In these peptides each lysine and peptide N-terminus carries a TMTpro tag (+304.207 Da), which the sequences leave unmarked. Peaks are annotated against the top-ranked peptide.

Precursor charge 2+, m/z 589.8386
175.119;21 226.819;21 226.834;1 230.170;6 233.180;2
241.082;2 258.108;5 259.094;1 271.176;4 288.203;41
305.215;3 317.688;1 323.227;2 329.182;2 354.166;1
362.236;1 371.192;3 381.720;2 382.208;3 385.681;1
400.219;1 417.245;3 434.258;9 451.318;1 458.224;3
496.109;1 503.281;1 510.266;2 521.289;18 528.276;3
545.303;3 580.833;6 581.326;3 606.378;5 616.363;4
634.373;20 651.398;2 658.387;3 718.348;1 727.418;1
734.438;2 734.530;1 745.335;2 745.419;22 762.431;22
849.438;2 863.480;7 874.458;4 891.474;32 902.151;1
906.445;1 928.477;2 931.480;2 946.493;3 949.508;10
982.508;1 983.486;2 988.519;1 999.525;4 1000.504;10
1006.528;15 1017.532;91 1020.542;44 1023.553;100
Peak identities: 288.203 y2, 891.474 b5, 762.431 b4, 745.419 y6, 175.119 y1, 634.373 b3, 521.289 b2, 434.258 b1, 863.480 a5, 580.833 prec-H2O++, 606.378 a3, 271.176 y2-NH3, 616.363 b3-H2O, 305.215 cleaved tag, 528.276 y4-NH3, 545.303 y4, 458.224 int SIQE, 417.245 y3, 658.387 y5, 371.192 int IQE, 581.326 prec-NH3++, 734.438 a4, 329.182 int SIQ, 400.219 y3-NH3, 503.281 b2-H2O
Putative peptide: ESIQELR
Assignment confidence: confident
PTMs: only the fixed ones
Precursor mass error: -0.1 ppm
Explained intensity: 41%
Cleavages seen: 6 of 6
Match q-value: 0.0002
Protein: Oligoribonuclease (Bd1346, Q6MNB4)
Position in protein: 159-165
Protein's organism: Bdellovibrio bacteriovorus
Observed mass: 1177.663 Da
Order not fixed by the main ion series: none

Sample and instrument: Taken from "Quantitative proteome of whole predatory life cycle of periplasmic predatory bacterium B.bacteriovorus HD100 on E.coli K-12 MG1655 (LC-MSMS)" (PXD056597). Species: Bdellovibrio bacteriovorus HD100. The sample: strain: HD100 and K-12 MG1655; material: cell pellet; genotype: wild type; medium: Ca/HEPES buffer. Protease for the digest: trypsin. MS used: Orbitrap Fusion Lumos.